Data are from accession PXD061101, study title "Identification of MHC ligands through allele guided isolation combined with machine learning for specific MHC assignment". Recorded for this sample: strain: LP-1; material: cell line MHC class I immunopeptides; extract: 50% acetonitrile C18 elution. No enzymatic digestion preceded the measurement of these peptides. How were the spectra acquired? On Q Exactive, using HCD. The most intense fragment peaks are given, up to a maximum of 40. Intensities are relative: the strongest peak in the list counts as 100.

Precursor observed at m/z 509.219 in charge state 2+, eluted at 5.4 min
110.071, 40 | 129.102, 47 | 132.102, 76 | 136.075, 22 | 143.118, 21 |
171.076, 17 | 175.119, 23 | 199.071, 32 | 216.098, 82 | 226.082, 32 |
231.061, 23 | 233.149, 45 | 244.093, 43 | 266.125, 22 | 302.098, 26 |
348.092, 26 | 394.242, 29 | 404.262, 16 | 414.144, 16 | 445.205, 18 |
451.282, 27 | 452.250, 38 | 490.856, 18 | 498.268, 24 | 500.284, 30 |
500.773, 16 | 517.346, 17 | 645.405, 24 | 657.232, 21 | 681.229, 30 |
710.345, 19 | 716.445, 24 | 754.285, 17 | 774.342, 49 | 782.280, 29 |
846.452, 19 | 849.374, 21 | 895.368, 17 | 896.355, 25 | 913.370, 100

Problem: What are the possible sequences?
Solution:
1. NEM(+15.99)EHQTL	high

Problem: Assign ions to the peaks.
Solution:
- 216.098: a2
- 132.102: y1
- 774.342: y6
- 233.149: y2
- 244.093: b2
- 110.071: imm H
- 226.082: b2-H2O
- 498.268: y4
- 657.232: b5
- 710.345: y6-CH4SO
- 414.144: int M(+15.99)EH

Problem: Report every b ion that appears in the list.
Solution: b2 and b5.